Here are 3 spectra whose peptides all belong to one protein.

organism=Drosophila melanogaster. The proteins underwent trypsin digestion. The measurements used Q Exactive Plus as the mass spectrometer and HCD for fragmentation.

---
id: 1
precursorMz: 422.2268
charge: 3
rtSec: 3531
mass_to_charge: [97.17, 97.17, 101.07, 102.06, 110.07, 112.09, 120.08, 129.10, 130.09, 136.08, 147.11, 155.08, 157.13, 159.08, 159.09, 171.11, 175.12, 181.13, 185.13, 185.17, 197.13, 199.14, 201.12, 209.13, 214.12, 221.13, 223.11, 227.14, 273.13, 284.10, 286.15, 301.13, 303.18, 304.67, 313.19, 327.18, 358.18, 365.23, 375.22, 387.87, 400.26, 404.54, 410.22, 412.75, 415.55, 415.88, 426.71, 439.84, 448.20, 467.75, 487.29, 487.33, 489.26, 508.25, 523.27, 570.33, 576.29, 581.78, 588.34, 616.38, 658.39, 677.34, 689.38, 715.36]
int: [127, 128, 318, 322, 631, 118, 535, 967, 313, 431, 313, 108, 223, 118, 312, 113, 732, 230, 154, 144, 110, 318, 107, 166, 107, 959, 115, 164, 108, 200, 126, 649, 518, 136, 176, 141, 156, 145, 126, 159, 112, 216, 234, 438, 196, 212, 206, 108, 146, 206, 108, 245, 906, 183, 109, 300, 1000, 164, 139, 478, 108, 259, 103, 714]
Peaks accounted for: [(101.07, "immonium Q"), (112.09, "immonium R-NH3"), (159.09, "immonium W"), (175.12, "y1"), (286.15, "y2-NH3"), (303.18, "y2"), (400.26, "b4"), (487.29, "b5"), (489.26, "y3"), (570.33, "b6-H2O"), (576.29, "y4"), (588.34, "b6"), (677.34, "y5"), (689.38, "b7")]
Candidate sequences:
#1 KLSASTTSWQR	0.99

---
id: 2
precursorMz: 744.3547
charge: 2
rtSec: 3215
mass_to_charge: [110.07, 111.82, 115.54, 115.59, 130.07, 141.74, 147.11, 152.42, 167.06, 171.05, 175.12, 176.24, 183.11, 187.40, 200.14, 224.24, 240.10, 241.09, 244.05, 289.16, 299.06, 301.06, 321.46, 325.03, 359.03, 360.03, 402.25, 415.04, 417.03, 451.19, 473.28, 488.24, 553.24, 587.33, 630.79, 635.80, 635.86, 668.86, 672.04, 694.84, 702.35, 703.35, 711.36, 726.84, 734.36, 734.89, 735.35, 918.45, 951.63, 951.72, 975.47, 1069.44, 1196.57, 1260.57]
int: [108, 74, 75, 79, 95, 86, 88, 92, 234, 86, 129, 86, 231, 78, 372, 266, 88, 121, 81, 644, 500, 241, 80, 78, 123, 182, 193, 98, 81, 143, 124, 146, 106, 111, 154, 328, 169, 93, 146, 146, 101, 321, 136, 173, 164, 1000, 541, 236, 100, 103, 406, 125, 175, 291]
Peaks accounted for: [(175.12, "y1"), (200.14, "a2"), (289.16, "y3"), (402.25, "y4"), (473.28, "y5"), (488.24, "y10++"), (553.24, "b7-NH3"), (587.33, "y6"), (630.79, "y14++"), (734.36, "y7"), (735.35, "precursor-H2O++"), (918.45, "y9"), (975.47, "y10"), (1069.44, "b12-NH3"), (1196.57, "y14-CH4SO"), (1260.57, "y14")]
Candidate sequences:
#1 QVGGGNGPSM[Oxidation]NALGGR	0.99

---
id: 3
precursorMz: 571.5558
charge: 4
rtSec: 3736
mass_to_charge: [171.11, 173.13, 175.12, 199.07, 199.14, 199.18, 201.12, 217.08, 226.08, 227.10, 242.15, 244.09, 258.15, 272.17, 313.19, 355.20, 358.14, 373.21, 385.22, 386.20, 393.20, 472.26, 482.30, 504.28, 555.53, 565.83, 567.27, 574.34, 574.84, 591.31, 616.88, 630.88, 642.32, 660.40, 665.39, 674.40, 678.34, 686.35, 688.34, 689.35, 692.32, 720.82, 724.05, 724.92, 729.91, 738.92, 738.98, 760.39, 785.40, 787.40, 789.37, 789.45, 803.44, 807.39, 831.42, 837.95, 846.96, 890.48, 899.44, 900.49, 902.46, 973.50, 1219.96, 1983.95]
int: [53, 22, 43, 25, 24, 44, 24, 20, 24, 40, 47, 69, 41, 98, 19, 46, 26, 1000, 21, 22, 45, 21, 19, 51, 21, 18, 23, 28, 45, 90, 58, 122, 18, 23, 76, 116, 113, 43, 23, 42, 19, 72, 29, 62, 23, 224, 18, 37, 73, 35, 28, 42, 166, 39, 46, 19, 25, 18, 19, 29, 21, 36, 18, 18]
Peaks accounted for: [(199.18, "a2"), (258.15, "y2-NH3"), (385.22, "y3-H2O"), (386.20, "y3-NH3"), (482.30, "b8++"), (504.28, "y4"), (565.83, "b10-NH3++"), (574.34, "b10++"), (591.31, "y5"), (630.88, "b11++"), (665.39, "b12-H2O++"), (674.40, "b12++"), (678.34, "y6"), (686.35, "y18+++"), (724.05, "y19+++"), (729.91, "b13-H2O++"), (738.92, "b13++"), (789.37, "y7-H2O"), (803.44, "b14++"), (807.39, "y7"), (837.95, "b15-H2O++"), (846.96, "b15++"), (890.48, "b16++")]
Candidate sequences:
#1 ILQRPARQPSLSEESSTQQK	0.99
Likely also present: VAAAAAADAEVGK (2+), giving b2 171.11, b3 242.15, b4 313.19, y7 689.35, y8 760.39, y9 831.42, y10 902.46, y11 973.50

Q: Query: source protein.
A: LP18708p (nocte, Q9W2U7).